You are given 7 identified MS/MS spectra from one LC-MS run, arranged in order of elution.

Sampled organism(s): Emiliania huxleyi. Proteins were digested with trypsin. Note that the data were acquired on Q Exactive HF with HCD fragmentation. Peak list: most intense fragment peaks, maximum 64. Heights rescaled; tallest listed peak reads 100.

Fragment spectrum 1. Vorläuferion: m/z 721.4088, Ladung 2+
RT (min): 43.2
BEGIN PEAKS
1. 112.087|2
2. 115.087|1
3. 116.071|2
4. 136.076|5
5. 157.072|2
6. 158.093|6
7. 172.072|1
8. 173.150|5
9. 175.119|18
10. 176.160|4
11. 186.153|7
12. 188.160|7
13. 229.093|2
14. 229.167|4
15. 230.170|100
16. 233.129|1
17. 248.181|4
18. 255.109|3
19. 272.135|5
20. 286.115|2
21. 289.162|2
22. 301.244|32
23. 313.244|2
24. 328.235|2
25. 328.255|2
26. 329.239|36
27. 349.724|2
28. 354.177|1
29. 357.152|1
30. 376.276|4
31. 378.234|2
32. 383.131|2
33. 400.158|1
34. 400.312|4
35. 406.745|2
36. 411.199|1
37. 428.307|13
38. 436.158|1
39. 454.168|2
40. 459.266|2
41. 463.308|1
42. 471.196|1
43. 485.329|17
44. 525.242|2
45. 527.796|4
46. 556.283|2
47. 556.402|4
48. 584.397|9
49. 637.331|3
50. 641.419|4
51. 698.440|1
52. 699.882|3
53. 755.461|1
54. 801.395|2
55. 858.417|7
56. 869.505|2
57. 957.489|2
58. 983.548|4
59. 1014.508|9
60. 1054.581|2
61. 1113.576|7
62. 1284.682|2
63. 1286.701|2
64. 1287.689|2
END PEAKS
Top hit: [TMT6plex]-VVGVGGGGGNAVNR
Certainty: 99%
Calculated monoisotopic mass: 1440.8000 Da | Precursor mass error: +2.1 ppm | Observed mass: 1440.803 Da
Explained peaks: y1 at 175.12, y2 at 289.16, y4 at 459.27, y9 at 801.40, y10 at 858.42, y11 at 957.49, y12 at 1014.51, y13 at 1113.58, b1 at 329.24, b2 at 428.31, b3 at 485.33, b4 at 584.40, b5 at 641.42, b6 at 698.44, b7 at 755.46, b9 at 869.51, b10 at 983.55, b11 at 1054.58, y1-NH3 at 158.09, y2-NH3 at 272.14, y5-NH3 at 556.28, a1 at 301.24, a2 at 400.31, a4 at 556.40, int(GN) at 172.07, int(GGN) at 229.09, int(GGGN) at 286.12, R-NH3 immonium at 112.09, cleaved tag at 230.17

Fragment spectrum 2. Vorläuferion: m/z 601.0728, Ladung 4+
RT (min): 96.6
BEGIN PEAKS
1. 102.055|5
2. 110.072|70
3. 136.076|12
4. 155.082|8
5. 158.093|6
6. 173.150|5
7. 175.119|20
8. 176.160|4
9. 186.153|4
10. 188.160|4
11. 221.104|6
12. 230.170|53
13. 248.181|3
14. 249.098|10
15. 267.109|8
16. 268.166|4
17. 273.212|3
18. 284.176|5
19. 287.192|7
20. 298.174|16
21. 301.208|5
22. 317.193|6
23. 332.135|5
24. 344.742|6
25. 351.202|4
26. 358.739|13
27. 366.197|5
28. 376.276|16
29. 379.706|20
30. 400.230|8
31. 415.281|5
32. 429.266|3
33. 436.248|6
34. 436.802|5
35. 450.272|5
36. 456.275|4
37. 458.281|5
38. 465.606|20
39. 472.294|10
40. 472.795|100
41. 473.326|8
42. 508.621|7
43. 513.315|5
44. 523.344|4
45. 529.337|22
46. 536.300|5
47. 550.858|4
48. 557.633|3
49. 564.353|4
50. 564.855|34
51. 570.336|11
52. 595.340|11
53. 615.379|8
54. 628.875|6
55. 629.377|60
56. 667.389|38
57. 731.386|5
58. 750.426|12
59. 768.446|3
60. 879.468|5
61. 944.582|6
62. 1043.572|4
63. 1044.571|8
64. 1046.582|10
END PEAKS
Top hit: [TMT6plex]-K[TMT6plex]ELDIAEHEM[Oxidation]PGLM[Oxidation]AAR
Certainty: 99%
Calculated monoisotopic mass: 2400.2547 Da | Precursor mass error: +3.1 ppm | Observed mass: 2400.262 Da
Explained peaks: y1 at 175.12, y3 at 317.19, y7 at 731.39, y7^2 at 366.20, b2^2 at 358.74, b3^2 at 415.28, b4 at 944.58, b4^2 at 472.80, b5^2 at 529.34, b6^2 at 564.86, b7^2 at 629.38, b8^3 at 465.61, b9^3 at 508.62, b10^3 at 557.63, y1-NH3 at 158.09, y4-CH4SO at 400.23, y5-CH4SO at 513.32, y6-CH4SO at 570.34, y7-CH4SO at 667.39, int(PG) at 155.08, int(EH-H2O) at 249.10, int(EH) at 267.11, int(PGL) at 268.17, E immonium at 102.06, H immonium at 110.07, cleaved tag at 230.17

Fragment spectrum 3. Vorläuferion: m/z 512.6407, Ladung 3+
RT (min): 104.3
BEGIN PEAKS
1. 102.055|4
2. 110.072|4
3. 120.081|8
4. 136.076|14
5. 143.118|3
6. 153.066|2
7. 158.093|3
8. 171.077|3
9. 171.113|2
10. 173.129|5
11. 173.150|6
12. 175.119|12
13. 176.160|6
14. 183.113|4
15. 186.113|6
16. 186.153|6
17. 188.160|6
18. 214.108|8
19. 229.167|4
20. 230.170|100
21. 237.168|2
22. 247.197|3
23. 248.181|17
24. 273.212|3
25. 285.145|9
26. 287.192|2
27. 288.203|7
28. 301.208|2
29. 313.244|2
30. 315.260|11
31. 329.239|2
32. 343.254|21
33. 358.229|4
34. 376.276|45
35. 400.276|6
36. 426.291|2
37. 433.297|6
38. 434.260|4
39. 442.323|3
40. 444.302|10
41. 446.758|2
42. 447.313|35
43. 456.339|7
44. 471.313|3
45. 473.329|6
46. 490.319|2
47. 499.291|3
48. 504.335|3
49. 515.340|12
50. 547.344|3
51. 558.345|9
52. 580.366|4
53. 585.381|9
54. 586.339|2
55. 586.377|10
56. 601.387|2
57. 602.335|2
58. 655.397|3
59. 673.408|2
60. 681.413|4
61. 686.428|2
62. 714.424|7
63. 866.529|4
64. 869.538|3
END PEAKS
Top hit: [TMT6plex]-LTAASTDSLAK[TMT6plex]
Certainty: 90%
Calculated monoisotopic mass: 1534.8972 Da | Precursor mass error: +2.0 ppm | Observed mass: 1534.900 Da
Explained peaks: y1 at 376.28, y2 at 447.31, b1 at 343.25, b2 at 444.30, b3 at 515.34, b4 at 586.38, b5 at 673.41, b2-H2O at 426.29, b5-H2O at 655.40, a1 at 315.26, cleaved tag at 230.17

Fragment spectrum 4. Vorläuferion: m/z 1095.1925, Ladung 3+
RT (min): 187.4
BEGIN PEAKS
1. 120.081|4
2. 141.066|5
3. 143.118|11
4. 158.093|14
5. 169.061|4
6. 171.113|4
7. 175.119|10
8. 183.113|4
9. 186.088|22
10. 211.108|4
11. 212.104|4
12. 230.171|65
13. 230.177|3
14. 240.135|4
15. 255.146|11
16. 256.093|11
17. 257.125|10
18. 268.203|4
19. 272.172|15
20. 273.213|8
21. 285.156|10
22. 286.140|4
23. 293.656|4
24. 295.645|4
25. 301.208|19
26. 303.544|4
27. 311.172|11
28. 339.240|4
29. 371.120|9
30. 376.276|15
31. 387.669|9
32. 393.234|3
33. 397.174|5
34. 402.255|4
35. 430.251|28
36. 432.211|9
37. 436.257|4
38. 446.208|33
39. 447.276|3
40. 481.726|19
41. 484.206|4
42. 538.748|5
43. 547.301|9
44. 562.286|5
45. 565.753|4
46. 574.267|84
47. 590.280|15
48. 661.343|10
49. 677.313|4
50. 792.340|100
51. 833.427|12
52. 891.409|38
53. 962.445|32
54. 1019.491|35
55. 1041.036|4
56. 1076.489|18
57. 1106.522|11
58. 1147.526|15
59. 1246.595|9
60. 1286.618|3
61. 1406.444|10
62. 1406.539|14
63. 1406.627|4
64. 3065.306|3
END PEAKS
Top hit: [TMT6plex]-AEC[Carbamidomethyl]SDVANAVLDGTDAVM[Oxidation]LSGETANGAFPR
Certainty: 99%
Calculated monoisotopic mass: 3282.5336 Da | Precursor mass error: +6.7 ppm | Observed mass: 3282.556 Da
Explained peaks: y1 at 175.12, y2 at 272.17, y5 at 547.30, y6 at 661.34, y8 at 833.43, y10 at 1019.49, y11 at 1106.52, b1 at 301.21, b2 at 430.25, b3 at 590.28, b4 at 677.31, b5 at 792.34, b6 at 891.41, b7 at 962.45, b8 at 1076.49, b9 at 1147.53, b10 at 1246.60, y1-NH3 at 158.09, y2-NH3 at 255.15, a1 at 273.21, a2 at 402.26, a3 at 562.29, int(VA-CO) at 143.12, int(VA) at 171.11, int(AN) at 186.09, int(ANA) at 257.13, int(VAN) at 285.16, int(DVA) at 286.14, F immonium at 120.08, cleaved tag at 230.17

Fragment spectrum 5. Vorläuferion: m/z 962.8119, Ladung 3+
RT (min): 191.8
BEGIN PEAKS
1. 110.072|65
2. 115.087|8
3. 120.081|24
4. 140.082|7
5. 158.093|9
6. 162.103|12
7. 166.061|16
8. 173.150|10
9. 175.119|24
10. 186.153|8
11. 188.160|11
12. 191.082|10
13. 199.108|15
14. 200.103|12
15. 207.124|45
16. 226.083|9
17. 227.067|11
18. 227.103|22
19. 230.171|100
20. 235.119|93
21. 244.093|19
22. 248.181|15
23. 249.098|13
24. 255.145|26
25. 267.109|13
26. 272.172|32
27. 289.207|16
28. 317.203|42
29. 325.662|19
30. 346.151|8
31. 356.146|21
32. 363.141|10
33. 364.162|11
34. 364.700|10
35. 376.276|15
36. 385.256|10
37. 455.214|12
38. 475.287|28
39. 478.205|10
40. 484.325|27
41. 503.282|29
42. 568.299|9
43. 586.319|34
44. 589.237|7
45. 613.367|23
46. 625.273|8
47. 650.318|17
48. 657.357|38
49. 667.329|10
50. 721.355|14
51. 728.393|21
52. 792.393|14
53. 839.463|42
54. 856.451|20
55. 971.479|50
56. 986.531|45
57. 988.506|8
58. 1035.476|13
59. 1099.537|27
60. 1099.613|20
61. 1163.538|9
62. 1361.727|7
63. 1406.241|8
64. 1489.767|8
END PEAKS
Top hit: [TMT6plex]-SWM[Oxidation]AAQDQPHENFIFPEEVLPR
Certainty: 99%
Calculated monoisotopic mass: 2885.4010 Da | Precursor mass error: +4.5 ppm | Observed mass: 2885.414 Da
Explained peaks: y1 at 175.12, y2 at 272.17, y3 at 385.26, y4 at 484.33, y5 at 613.37, y7 at 839.46, y8 at 986.53, y9 at 1099.61, y12 at 1489.77, b1 at 317.20, b2 at 503.28, b3 at 650.32, b4 at 721.36, b5 at 792.39, b7 at 1035.48, b8 at 1163.54, y1-NH3 at 158.09, y2-NH3 at 255.15, b3-CH4SO at 586.32, b4-CH4SO at 657.36, b5-CH4SO at 728.39, b6-CH4SO at 856.45, b7-CH4SO at 971.48, b8-CH4SO at 1099.54, a1 at 289.21, a2 at 475.29, int(PHE-H2O) at 346.15, int(PEE) at 356.15, int(PHE) at 364.16, int(PEEV) at 455.21, int(DQPH) at 478.21, int(PEEVL) at 568.30, int(PHENF) at 625.27, H immonium at 110.07, F immonium at 120.08, cleaved tag at 230.17

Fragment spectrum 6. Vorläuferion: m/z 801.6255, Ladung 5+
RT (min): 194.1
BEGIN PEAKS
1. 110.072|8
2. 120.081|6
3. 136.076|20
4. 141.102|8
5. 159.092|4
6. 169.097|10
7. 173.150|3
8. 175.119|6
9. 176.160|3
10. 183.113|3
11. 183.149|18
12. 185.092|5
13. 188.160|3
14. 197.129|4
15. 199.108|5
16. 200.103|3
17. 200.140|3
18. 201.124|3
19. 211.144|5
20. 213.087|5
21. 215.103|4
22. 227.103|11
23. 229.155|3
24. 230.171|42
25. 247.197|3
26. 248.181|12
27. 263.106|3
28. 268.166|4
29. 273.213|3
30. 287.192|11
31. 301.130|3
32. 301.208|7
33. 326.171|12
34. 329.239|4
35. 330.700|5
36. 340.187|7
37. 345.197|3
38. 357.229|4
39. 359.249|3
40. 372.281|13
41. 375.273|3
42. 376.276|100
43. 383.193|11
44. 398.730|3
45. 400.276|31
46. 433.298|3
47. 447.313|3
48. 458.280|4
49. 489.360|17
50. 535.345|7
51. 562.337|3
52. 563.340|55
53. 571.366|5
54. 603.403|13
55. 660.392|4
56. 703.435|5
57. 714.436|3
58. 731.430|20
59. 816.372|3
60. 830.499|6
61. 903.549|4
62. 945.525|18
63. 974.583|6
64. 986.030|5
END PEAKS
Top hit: [TMT6plex]-GIYPAVDPLDSTSTM[Oxidation]LQPEIVGAEHYATAQNIK[TMT6plex]
Certainty: 90%
Calculated monoisotopic mass: 4003.0654 Da | Precursor mass error: +6.4 ppm | Observed mass: 4003.091 Da
Explained peaks: y1 at 376.28, y2 at 489.36, y3 at 603.40, y6 at 903.55, y7 at 974.58, b1 at 287.19, b2 at 400.28, b3 at 563.34, b4 at 660.39, b5 at 731.43, b6 at 830.50, b7 at 945.53, y1-NH3 at 359.25, y4-NH3 at 714.44, a2 at 372.28, a3 at 535.35, a5 at 703.44, int(PA-CO) at 141.10, int(PA) at 169.10, int(PL-CO) at 183.15, int(DP-CO) at 185.09, int(PE-CO) at 199.11, int(AQ) at 200.10, int(PL) at 211.14, int(DP) at 213.09, int(VD) at 215.10, int(PE) at 227.10, int(PAV) at 268.17, int(HY) at 301.13, int(DPL) at 326.17, int(PEI) at 340.19, int(PAVD) at 383.19, H immonium at 110.07, Y immonium at 136.08, cleaved tag at 230.17

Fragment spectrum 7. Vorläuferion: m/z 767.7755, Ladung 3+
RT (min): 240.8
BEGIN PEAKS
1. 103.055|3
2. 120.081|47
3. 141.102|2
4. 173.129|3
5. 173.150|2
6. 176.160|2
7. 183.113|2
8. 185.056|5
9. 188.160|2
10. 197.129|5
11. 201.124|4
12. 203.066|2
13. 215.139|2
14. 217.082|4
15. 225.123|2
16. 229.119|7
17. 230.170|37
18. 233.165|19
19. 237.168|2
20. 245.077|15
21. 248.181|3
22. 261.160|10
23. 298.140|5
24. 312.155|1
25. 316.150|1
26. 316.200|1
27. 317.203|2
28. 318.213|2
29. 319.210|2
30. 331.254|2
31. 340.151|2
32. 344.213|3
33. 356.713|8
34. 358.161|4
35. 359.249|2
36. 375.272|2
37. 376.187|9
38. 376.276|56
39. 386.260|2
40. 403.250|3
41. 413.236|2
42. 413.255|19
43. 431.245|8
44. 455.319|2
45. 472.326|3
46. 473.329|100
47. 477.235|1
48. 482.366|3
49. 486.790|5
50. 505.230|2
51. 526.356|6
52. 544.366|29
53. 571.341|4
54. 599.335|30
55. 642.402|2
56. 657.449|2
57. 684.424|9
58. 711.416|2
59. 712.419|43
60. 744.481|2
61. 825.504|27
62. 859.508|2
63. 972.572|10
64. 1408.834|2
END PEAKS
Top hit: [TMT6plex]-NSPAIIFIDEIDSIAPK[TMT6plex]
Certainty: 99%
Calculated monoisotopic mass: 2300.3033 Da | Precursor mass error: +0.6 ppm | Observed mass: 2300.305 Da
Explained peaks: y1 at 376.28, y2 at 473.33, y2^2 at 237.17, y3 at 544.37, y4 at 657.45, y5 at 744.48, y6 at 859.51, b1 at 344.21, b2 at 431.25, b4 at 599.34, b5 at 712.42, b6 at 825.50, b7 at 972.57, y1-NH3 at 359.25, y2-H2O at 455.32, y3-H2O at 526.36, b2-H2O at 413.24, a2 at 403.25, a4 at 571.34, a5 at 684.42, int(SI-CO) at 173.13, int(SI-H2O) at 183.11, int(DS-H2O) at 185.06, int(SI) at 201.12, int(DS) at 203.07, int(DE-CO) at 217.08, int(ID) at 229.12, int(IF-CO) at 233.17, int(DE) at 245.08, int(IF) at 261.16, int(IDS-H2O) at 298.14, int(IDS) at 316.15, int(IDE-H2O) at 340.15, int(IDE) at 358.16, int(FID) at 376.19, int(FIDE) at 505.23, F immonium at 120.08, cleaved tag at 230.17